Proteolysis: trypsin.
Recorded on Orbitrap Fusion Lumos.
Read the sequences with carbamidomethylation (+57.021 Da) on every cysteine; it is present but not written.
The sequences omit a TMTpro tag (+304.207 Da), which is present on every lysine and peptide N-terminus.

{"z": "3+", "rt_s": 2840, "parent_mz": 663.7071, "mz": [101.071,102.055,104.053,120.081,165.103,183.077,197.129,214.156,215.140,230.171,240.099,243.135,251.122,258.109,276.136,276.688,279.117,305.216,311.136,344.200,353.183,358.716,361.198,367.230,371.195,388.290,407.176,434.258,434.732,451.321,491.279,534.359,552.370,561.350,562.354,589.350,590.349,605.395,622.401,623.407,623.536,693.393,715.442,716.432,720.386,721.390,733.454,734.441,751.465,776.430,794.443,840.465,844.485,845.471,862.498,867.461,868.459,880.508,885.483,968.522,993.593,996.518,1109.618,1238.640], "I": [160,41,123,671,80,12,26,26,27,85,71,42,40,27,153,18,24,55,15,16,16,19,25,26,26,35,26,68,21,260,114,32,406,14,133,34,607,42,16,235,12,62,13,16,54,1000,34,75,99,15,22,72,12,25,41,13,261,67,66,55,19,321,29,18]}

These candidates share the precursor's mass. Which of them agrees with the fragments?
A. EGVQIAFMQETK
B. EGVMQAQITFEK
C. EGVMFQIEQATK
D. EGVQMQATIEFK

(C)
Matched b and y fragment ions: 6 for A, 5 for B, 14 for C and 4 for D.

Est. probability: 0.99
Matched peaks: 101.071: imm Q | 102.055: imm E | 104.053: imm M | 120.081: imm F | 215.140: IE-CO internal | 240.099: EQ-H2O internal | 243.135: IE internal | 251.122: MF-CO internal | 258.109: EQ internal | 276.136: FQ internal | 276.688: y2²⁺ | 279.117: MF internal | 305.216: intact tag | 353.183: QIE-H2O internal | 367.230: y4-H2O²⁺ | 371.195: QIE internal | 407.176: MFQ internal | 434.258: b1 | 451.321: y1 | 491.279: b2 | 534.359: y2-H2O | 552.370: y2 | 562.354: a3 | 590.349: b3 | 605.395: y3-H2O | 623.407: y3 | 693.393: a4 | 721.390: b4 | 733.454: y4-H2O | 734.441: y4-NH3 | 751.465: y4 | 840.465: a5 | 862.498: y5-H2O | 868.459: b5 | 880.508: y5 | 968.522: a6 | 993.593: y6 | 996.518: b6 | 1238.640: b8